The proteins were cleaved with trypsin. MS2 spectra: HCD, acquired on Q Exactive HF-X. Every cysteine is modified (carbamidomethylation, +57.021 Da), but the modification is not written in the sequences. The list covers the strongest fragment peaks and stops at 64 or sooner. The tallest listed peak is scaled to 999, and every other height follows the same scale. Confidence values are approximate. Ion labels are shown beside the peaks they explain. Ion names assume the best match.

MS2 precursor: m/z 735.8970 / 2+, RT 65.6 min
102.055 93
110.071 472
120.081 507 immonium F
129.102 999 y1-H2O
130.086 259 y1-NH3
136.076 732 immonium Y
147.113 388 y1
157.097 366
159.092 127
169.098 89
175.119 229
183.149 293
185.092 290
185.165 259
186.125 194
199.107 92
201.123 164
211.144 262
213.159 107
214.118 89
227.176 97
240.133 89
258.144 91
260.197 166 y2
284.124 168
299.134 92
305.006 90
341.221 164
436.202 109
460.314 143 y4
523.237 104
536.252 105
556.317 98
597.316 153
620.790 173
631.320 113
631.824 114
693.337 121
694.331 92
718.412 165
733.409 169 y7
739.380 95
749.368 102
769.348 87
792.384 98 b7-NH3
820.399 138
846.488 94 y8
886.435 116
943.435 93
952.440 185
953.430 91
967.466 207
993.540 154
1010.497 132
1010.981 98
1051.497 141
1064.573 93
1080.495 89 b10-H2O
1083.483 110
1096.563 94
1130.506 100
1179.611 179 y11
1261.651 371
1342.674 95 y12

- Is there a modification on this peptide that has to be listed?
  No, none to report.

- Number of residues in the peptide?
  13 residues long.

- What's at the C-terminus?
  K (lysine).

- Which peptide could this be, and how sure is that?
  KYDAFLASDSLIK, 99%